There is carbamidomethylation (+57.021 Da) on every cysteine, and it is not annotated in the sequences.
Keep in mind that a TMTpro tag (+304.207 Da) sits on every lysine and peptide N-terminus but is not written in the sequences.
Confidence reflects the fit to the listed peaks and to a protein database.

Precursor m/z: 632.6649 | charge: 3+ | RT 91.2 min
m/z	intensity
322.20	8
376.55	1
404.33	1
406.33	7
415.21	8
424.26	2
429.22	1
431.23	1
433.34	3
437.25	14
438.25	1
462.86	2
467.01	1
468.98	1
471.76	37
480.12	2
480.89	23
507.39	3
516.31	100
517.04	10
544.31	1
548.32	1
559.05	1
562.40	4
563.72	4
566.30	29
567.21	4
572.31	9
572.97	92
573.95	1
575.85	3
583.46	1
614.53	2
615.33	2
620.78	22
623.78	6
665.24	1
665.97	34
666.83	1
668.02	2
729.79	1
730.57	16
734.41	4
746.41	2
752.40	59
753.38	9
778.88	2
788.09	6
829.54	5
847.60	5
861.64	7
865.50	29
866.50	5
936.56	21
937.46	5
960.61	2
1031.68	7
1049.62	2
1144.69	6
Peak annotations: 322.20 -> y2, 437.25 -> y3, 566.30 -> y4, 752.40 -> y5, 865.50 -> y6, 433.34 -> y6^2, 936.56 -> y7, 1049.62 -> y8, 575.85 -> y9^2, 668.02 -> y11^2, 562.40 -> b3, 847.60 -> b6, 960.61 -> b7, 480.89 -> b7^2, 1031.68 -> b8, 516.31 -> b8^2, 1144.69 -> b9, 572.97 -> b9^2, 665.97 -> b10^2, 730.57 -> b11^2, 788.09 -> b12^2, 861.64 -> b13^2, 734.41 -> y5-H2O, 829.54 -> b6-H2O, 471.76 -> b7-H2O^2, 507.39 -> b8-H2O^2, 438.25 -> y3 M+1, 567.21 -> y4 M+1, 753.38 -> y5 M+1, 866.50 -> y6 M+1, 937.46 -> y7 M+1
What it could be: {"ADAPSTLAIWEDFR": "99%"}
Molecular formula: C80[13C]7H131N19[15N]2O26
Calculated monoisotopic mass: 1894.9750 Da
Matched intensity: 85%
Backbone bonds with an ion: 10 of 13
Protein match: Thioredoxin-like fold domain-containing protein (DEJ46_29680, A0A5P2B4F3)
Protein positions: 88-101
Precursor neutral mass: 1894.973 Da

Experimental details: The sample was sourced from Streptomyces venezuelae. Recorded for this sample: strain: NRRL B-65442; material: mycelium from agar colonies; time: 5 days; mixed channels: wild type and mtrA deletion, each on MYM agar and R2YE agar; genome: NZ_CP018074.1. Proteins were digested with trypsin. For these measurements the instrument was Orbitrap Eclipse and fragmentation was done by CID. Low-resolution MS/MS; allow 0.5 m/z on fragment masses.